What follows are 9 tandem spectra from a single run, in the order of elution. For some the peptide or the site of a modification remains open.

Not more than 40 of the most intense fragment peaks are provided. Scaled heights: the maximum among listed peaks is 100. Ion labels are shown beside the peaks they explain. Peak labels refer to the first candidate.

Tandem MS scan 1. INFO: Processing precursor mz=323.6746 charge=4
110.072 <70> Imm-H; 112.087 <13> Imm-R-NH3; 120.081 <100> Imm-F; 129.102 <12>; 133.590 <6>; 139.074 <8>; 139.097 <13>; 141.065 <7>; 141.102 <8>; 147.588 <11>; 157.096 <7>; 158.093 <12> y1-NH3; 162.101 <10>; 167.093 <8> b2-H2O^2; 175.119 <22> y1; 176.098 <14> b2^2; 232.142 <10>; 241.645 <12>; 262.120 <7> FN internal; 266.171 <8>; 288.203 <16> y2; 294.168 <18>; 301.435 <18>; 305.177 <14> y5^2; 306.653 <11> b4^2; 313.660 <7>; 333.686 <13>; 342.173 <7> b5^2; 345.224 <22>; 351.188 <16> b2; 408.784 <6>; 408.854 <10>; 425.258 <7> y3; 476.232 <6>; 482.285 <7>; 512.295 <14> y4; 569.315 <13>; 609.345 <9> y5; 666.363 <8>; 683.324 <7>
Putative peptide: (+57.02)-RHFNAPSHIR, 0.35; RH(+57.02)FNAPSHIR, 0.30; RHFNAPSH(+57.02)IR, 0.10
Same sequence; the site is what is uncertain.

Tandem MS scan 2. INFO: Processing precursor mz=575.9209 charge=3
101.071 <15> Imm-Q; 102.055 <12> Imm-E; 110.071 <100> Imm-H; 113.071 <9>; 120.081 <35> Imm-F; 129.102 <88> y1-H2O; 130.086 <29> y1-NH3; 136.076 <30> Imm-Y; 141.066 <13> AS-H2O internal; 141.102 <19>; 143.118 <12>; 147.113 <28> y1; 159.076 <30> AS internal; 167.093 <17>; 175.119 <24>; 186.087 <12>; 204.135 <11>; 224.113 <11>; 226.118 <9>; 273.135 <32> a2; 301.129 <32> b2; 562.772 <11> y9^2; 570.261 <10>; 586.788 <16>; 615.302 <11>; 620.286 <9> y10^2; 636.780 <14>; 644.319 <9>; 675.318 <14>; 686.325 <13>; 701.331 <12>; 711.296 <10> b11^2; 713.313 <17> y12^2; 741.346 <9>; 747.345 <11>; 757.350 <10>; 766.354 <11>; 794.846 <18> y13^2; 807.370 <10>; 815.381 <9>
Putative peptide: HYGEDSEQFRD(+57.02)ASK, 0.20; HYGEDSE(+57.02)QFRDASK, 0.15
Same sequence; the site is what is uncertain.

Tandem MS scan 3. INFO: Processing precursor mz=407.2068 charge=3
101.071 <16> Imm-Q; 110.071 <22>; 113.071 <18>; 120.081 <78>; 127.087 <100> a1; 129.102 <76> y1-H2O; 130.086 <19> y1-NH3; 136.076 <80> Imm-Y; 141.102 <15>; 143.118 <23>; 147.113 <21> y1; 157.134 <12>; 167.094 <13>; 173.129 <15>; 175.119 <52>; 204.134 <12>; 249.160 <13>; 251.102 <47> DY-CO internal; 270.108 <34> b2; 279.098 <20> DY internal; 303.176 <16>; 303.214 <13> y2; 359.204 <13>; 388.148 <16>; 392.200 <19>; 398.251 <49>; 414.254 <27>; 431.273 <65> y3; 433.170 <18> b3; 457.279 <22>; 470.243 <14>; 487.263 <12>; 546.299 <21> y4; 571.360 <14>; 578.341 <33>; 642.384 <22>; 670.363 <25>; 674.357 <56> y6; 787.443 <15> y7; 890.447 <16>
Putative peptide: (+57.02)-PDYLGADQRK, 0.45; PD(+57.02)YLGADQRK, 0.30
Same sequence; the site is what is uncertain.

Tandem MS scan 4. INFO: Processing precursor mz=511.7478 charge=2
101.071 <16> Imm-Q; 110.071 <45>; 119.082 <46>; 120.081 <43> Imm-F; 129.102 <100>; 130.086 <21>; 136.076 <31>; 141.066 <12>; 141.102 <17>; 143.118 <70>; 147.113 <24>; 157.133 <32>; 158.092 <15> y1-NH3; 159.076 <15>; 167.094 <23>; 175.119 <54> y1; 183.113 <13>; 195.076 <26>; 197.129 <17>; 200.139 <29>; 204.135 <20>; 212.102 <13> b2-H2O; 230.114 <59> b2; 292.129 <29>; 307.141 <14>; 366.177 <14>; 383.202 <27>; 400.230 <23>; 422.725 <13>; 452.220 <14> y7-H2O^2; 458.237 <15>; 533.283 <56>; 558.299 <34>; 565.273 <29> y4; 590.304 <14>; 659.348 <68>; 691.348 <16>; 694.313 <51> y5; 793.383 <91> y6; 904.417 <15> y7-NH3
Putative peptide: TQVED(+57.02)AFR, 0.70

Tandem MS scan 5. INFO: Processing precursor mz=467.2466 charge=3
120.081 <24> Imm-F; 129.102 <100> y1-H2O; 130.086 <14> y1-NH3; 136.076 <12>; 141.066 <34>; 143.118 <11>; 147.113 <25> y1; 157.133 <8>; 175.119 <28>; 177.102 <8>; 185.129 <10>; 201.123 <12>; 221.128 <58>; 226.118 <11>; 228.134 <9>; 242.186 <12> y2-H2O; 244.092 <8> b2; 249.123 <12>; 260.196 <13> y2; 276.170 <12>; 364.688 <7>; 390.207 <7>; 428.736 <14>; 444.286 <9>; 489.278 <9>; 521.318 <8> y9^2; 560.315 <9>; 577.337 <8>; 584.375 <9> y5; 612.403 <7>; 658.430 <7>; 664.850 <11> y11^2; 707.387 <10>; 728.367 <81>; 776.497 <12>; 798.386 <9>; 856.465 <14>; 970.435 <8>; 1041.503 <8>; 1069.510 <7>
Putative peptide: AD(+57.02)DGRPFPQVIK, 0.55; (+57.02)-ADDGRPFPQVIK, 0.15
Same sequence; the site is what is uncertain.

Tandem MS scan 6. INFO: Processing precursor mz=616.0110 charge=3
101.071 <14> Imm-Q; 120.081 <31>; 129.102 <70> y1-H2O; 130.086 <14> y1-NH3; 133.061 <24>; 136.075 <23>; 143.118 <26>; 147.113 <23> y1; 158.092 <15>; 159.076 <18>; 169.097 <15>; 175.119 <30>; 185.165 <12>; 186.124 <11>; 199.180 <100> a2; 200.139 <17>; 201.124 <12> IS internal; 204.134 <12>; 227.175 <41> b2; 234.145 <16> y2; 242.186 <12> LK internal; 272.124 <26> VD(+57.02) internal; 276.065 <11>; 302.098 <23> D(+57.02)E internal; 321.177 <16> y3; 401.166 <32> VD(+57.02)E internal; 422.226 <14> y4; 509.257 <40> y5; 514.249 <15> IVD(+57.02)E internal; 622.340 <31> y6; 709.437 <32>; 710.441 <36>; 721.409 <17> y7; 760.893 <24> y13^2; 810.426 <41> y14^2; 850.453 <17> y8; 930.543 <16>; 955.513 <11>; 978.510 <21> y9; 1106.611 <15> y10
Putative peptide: IIVD(+57.02)ELKQEVISTSSK, 0.40; IIVDE(+57.02)LKQEVISTSSK, 0.35
Same sequence; the site is what is uncertain.

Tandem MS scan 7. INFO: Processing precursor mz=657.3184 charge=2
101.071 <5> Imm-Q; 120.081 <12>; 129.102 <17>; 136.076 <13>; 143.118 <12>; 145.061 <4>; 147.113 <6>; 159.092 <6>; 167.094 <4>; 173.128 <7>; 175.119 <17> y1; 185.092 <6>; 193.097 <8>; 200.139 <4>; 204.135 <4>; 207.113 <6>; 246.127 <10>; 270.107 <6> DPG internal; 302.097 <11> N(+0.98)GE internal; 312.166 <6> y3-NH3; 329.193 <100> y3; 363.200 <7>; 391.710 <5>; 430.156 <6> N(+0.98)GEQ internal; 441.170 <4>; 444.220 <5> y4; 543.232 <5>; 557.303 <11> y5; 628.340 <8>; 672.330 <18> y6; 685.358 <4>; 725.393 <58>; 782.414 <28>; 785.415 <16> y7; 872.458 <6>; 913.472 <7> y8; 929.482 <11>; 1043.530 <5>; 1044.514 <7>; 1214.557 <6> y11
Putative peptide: VN(+0.98)GEQLDLDPGR, 0.98
Elemental formula: C54H88N16O22; Residues whose order the peaks leave open: N2-E4, P10-G11

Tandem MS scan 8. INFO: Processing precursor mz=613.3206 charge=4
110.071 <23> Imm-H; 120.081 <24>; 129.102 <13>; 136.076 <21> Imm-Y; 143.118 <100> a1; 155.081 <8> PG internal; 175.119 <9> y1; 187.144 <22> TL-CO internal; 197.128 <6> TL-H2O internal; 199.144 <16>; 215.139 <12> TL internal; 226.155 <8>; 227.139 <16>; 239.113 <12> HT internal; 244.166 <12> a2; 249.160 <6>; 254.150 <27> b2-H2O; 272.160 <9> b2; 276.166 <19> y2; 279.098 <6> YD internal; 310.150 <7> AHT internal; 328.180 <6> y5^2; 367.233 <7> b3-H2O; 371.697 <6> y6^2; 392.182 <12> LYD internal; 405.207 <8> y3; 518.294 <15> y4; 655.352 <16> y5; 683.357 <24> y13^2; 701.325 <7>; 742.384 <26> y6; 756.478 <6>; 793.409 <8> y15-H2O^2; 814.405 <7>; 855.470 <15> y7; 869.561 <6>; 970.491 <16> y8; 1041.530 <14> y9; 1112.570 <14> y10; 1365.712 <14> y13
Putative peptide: (+57.02)-LTLYDIAHTPGVAADLSHIETR, 0.70

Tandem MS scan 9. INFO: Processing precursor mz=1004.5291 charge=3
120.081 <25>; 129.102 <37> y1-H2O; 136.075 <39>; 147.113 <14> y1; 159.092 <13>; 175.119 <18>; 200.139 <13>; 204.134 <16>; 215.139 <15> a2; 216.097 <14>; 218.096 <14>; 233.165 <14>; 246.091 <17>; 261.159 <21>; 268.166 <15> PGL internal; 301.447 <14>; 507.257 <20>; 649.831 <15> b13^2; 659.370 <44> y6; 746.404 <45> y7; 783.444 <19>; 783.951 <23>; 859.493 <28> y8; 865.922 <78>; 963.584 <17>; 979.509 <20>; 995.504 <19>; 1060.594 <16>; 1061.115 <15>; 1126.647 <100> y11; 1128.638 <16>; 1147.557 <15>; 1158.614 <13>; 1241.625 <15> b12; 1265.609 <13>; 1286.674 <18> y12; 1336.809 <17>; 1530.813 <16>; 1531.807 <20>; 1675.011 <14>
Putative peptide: ELDLGSNKLGDVGIAELC(+57.02)PGLLSPSSQLK selected as M+1, 0.90
Elemental formula: C130H220N34O45S; Residues whose order the peaks leave open: E1-V12, I14-L17, P19-L21, P24-L28

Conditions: Taxon: Equus caballus. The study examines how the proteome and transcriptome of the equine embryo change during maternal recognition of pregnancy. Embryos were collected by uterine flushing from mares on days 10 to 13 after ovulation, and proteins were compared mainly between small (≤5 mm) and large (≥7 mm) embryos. Embryo samples concentrated on 10K Amicon filters, short SDS-PAGE, in-gel reduction, alkylation, LysC and trypsin digestion; nano-LC on a 50 cm C18 EasySpray column coupled to a Q Exactive HF-X, data-dependent acquisition, MaxQuant analysis. Sample conditions: material: embryo (conceptus). The digest was prepared with trypsin. Fragmentation | HCD.